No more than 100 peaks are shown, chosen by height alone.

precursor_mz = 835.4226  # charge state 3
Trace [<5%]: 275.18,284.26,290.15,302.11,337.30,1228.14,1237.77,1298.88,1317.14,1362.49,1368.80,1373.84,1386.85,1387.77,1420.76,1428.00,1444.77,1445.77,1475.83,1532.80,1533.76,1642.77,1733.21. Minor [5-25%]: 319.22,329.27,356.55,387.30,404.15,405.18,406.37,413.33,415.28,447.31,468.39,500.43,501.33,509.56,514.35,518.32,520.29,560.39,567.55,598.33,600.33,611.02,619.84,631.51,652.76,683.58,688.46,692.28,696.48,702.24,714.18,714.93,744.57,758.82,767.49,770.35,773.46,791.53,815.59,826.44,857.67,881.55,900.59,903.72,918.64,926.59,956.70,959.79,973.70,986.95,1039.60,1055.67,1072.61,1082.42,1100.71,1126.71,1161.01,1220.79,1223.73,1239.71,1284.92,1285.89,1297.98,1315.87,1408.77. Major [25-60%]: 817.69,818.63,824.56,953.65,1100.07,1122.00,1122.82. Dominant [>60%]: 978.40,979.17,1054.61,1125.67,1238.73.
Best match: none found
Measured neutral mass: 2503.246 Da

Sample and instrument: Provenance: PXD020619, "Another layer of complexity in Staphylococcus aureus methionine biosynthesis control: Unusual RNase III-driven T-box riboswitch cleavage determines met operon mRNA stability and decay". The material is from Staphylococcus aureus subsp. aureus str. Newman. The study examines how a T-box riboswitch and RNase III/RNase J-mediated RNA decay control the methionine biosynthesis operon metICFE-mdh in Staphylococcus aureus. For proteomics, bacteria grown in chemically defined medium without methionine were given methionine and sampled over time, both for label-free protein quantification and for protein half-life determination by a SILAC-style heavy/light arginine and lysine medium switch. Conditions of this sample: strain: Newman; material: cells; medium: chemically defined medium without methionine; treatment: methionine addition after methionine deprivation; dose: 10 mM methionine. Protein cleavage by trypsin. Fragment masses are of low resolution, good to about 0.5 m/z.